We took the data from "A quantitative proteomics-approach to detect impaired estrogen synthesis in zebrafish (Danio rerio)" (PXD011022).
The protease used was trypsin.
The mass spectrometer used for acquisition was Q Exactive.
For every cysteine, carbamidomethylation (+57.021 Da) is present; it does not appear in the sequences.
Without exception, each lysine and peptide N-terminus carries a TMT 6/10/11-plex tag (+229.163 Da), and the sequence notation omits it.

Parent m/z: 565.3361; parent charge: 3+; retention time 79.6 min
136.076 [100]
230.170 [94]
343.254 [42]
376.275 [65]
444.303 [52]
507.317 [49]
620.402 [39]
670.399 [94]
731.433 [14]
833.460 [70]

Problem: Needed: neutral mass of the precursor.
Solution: 1692.986 Da, from (m/z − 1.00728) × 3.

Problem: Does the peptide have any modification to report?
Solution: Modifications to report: none.

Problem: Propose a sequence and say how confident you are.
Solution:
* LTPEYLQLMK: 0.99

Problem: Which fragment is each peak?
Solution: 376.275: y1 +K; 507.317: y2 +M; 620.402: y3 +L; 343.254: b1 +L; 444.303: b2 +T; 670.399: b4 +PE; 833.460: b5 +Y; 731.433: y4-NH3; 136.076: immonium Y; 230.170: intact tag

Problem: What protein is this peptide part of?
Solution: Erlin-1 (erlin1, Q58EG2), residues 276 to 285; it is shared, with other genes numbering 1.

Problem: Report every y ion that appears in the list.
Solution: y1, y2 and y3.

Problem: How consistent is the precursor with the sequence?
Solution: That is an error of -1.5 ppm, since the calculated m/z is 565.3369.